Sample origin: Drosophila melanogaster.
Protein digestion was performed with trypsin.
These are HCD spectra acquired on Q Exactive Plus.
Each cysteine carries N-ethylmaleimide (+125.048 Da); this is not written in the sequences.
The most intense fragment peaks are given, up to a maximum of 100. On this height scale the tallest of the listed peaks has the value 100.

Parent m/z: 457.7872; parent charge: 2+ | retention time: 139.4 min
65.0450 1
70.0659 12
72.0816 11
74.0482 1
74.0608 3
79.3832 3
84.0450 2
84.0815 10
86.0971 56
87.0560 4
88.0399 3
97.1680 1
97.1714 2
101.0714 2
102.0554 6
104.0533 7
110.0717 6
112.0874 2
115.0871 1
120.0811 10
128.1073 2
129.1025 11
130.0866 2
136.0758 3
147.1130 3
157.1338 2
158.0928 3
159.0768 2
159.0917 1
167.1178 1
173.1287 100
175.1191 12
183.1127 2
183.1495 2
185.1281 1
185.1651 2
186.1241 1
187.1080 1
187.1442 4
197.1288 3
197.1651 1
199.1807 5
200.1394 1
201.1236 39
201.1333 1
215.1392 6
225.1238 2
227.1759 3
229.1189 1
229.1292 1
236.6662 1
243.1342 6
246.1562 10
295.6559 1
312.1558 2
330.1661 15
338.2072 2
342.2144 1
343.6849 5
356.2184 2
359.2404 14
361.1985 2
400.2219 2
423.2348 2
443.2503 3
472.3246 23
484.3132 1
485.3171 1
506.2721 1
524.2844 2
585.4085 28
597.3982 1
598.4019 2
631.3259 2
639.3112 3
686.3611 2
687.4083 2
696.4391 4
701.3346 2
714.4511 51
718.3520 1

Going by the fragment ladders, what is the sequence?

With m/z 457.7872 and charge 2+, the precursor has a neutral mass of 913.560 Da.

y series read C-terminus first; origin at water plus a proton (19.018):
y1 175.1191: +156.1013 = R
y2 246.1562: +71.0371 = A
y3 359.2404: +113.0842 = L/I
y4 472.3246: +113.0842 = L/I
y5 585.4085: +113.0839 = L/I
y6 714.4511: +129.0426 = E
MH+ - last y ion: 200.12 = a gap that could be L/I + S, or T + V

b series from the N-terminal end, starting value H+ (1.007):
b2 201.1236: +200.1163 = a gap that could be L/I + S, or T + V
b3 330.1661: +129.0425 = E
b4 443.2503: +113.0842 = L/I

Partial sequence: [200.1163]ELLLAR. L stands for leucine or isoleucine, which have the same mass.

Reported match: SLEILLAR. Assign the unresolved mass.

- SL: calculated 200.116, observed 200.1163
Total: 913.560 Da calculated, 913.560 Da from the precursor.

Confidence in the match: high, 99%
Explained peaks:
y1 +R: 175.1191
y2 +A: 246.1562
y3 +L: 359.2404
y4 +L: 472.3246
y4(2+): 236.6662
y5 +I: 585.4085
y6 +E: 714.4511
b2 +SL: 201.1236
b3 +E: 330.1661
b4 +I: 443.2503
y1-NH3: 158.0928
y2-NH3: 229.1292
y3-NH3: 342.2144
y6-H2O: 696.4391
b2-H2O: 183.1127
b3-H2O: 312.1558
a2: 173.1287
internal LA-CO: 157.1338
internal LA: 185.1281
internal IL-CO: 199.1807
internal LE-CO: 215.1392
internal LE-H2O: 225.1238
internal IL: 227.1759
internal LE: 243.1342
internal LEI-H2O: 338.2072
internal LEI: 356.2184
E-H2O immonium: 84.0450
L/I immonium: 86.0971
E immonium: 102.0554
R-NH3 immonium: 112.0874